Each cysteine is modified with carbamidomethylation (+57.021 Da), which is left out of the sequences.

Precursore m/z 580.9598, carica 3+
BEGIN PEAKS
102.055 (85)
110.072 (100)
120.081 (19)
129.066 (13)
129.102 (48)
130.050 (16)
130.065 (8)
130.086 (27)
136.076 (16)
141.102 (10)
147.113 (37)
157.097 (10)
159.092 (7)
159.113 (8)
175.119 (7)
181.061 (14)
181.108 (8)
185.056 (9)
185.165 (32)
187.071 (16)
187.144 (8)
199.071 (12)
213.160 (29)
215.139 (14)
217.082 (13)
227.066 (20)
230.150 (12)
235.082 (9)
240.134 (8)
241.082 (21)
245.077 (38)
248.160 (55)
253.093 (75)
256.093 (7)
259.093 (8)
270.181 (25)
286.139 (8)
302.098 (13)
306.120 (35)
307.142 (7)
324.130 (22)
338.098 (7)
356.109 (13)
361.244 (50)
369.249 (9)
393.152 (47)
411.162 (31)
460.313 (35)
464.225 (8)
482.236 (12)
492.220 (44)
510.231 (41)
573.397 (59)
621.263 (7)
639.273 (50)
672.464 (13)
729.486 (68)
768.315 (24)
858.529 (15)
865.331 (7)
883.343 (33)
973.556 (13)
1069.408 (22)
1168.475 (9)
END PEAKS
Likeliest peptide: HDASVEEDEGVLVLTK, confident, 99%
Elemental formula: C74H121N19O29
Monoisotopic mass: 1739.8578 Da
Share of listed intensity explained: 87%
Cleavages seen: 14 of 15
Peptide ends: one end was not made by the enzyme
Identified fragments:
110.072: imm(H)
102.055: imm(E)
253.093: b2
729.486: y7
573.397: y5
248.160: y2
361.244: y3
639.273: b6
129.102: y1-H2O
393.152: b4-H2O
492.220: b5-H2O
510.231: b5
245.077: internal-ED
147.113: y1
306.120: b3-H2O
460.313: y4
883.343: b8
185.165: internal-VL-CO
411.162: b4
213.160: internal-VL
130.086: y1-NH3
270.181: internal-GVL
768.315: b7
1069.408: b10
324.130: b3
241.082: internal-EE-H2O
227.066: internal-ED-H2O
187.071: internal-DA
858.529: y8
215.139: internal-LT
217.082: internal-ED-CO
973.556: y9
302.098: internal-DEG
672.464: y6
230.150: y2-H2O
482.236: a5
157.097: internal-GV
235.082: b2-H2O
1168.475: b11
369.249: internal-GVLV
286.139: internal-EGV
259.093: internal-EE
187.144: internal-LT-CO
621.263: b6-H2O
865.331: b8-H2O

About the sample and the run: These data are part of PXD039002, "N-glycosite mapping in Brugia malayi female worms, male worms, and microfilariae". Derived from Brugia malayi. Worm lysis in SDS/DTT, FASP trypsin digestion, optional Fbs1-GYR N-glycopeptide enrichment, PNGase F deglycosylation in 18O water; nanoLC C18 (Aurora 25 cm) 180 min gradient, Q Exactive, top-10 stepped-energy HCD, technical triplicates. The sample: material: microfilariae; time: microfilariae; treatment: PNGase F deglycosylation in 18O water; extract: total tryptic peptides (no enrichment). The digesting enzyme was trypsin. Run on Q Exactive, fragmented with HCD.